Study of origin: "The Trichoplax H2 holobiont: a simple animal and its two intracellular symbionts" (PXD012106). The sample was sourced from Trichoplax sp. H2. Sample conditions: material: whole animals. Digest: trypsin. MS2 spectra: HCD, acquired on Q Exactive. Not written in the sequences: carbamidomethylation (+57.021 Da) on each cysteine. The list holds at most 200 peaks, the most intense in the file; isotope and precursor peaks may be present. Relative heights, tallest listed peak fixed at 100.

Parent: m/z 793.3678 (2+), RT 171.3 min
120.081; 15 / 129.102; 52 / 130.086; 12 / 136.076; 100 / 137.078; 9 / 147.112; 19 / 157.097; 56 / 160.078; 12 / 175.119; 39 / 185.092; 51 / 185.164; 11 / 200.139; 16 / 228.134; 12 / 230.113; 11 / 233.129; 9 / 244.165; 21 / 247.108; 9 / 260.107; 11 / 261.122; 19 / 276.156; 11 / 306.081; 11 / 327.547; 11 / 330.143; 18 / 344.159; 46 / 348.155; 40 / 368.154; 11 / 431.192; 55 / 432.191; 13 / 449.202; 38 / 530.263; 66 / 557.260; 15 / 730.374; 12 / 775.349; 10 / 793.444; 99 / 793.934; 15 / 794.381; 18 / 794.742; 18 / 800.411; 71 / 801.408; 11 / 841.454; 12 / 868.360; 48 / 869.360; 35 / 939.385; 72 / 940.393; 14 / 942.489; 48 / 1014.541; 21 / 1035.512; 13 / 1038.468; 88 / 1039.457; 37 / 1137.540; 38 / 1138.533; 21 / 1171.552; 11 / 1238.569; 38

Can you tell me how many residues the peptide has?
13 residues in total.

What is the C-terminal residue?
Arginine, written R.

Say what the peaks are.
- 175.119: y1
- 868.360: y6
- 1038.468: y8
- 1137.540: y9
- 1238.569: y10
- 185.092: b2
- 348.155: b3
- 449.202: b4
- 330.143: b3-H2O
- 431.192: b4-H2O
- 530.263: b5-H2O
- 157.097: a2
- 233.129: internal PY-CO
- 261.122: internal PY
- 120.081: imm F
- 136.076: imm Y
- 137.078: imm Y M+1
- 869.360: y6 M+1

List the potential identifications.
* SPYTVVAFQECER	99%